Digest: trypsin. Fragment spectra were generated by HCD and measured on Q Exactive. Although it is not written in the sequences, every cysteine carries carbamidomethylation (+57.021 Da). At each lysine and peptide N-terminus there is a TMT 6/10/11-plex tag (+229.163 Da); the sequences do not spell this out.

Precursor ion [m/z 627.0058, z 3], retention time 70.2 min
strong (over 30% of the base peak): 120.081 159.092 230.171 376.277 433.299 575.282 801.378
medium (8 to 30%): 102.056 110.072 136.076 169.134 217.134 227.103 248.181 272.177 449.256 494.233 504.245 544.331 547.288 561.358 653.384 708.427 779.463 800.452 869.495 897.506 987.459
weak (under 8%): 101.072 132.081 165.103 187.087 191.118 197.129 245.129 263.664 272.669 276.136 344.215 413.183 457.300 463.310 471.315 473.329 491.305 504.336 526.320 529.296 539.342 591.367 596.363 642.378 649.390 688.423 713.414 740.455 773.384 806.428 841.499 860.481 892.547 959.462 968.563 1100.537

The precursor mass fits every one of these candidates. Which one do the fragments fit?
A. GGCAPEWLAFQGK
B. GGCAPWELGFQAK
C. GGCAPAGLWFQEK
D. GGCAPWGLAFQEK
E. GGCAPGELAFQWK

A
Ion matches (b and y): 12 for A, 8 for B, 4 for C, 4 for D and 4 for E.

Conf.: secure
Peak annotations: 101.072 is Q immonium, 102.056 is E immonium, 120.081 is F immonium, 159.092 is W immonium, 227.103 is int PE, 230.171 is cleaved tag, 272.669 is y3-NH3++, 276.136 is int FQ, 344.215 is b2+, 376.277 is y1+, 413.183 is int PEW, 433.299 is y2+, 504.245 is b3+, 544.331 is y3-NH3+, 547.288 is a4+, 561.358 is y3+, 575.282 is b4+, 708.427 is y4+, 773.384 is a6+, 779.463 is y5+, 801.378 is b6+, 892.547 is y6+, 959.462 is a7+, 987.459 is b7+, 1100.537 is b8+